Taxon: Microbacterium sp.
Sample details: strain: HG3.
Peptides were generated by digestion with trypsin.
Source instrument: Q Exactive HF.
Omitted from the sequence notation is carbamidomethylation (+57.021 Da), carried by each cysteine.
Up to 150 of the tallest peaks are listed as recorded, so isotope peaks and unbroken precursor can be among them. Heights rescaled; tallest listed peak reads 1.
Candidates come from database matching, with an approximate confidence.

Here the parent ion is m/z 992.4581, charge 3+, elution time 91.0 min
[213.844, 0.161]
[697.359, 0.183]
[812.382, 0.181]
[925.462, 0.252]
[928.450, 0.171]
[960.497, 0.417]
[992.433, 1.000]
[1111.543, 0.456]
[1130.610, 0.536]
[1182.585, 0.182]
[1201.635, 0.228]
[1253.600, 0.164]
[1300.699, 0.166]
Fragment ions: y5+ at 697.359 | y6+ at 812.382 | y7+ at 925.462 | y8+ at 1111.543 | y9+ at 1182.585 | y10+ at 1253.600
Match: ATETFDQGHATSEYLAAAWLDQAWHR, probability 0.60
Observed mass: 2974.352 Da